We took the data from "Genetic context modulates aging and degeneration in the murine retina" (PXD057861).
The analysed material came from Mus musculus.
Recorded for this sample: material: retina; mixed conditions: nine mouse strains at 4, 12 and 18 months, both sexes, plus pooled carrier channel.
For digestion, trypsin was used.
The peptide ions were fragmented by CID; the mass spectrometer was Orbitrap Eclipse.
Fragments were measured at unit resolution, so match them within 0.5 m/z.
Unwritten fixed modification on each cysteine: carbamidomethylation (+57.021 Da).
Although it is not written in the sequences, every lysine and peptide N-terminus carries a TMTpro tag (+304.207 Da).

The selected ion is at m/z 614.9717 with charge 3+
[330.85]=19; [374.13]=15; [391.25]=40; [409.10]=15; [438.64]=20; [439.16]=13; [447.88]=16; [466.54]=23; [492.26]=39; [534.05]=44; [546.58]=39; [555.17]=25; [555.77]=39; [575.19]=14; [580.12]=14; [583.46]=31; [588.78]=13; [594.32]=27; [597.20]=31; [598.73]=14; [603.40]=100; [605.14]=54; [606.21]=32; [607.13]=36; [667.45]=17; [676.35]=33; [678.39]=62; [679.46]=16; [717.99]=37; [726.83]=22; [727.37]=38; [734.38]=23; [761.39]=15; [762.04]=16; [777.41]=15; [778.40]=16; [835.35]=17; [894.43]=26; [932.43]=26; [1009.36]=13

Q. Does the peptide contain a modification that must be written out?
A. No modifications to list.

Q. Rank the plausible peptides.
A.
  NSTASENTEITSER 0.99

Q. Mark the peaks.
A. 374.13 y3-NH3; 391.25 y3 or a1; 447.88 b6(2+); 492.26 y4; 555.17 b8(2+); 583.46 y10(2+); 605.14 y5; 667.45 b10-H2O(2+); 676.35 b10(2+); 678.39 b4; 679.46 b4 iso1; 717.99 b11-H2O(2+); 726.83 b11(2+); 734.38 y6; 761.39 b12-H2O(2+); 835.35 y7 or b13(2+); 894.43 b6; 932.43 y8-NH3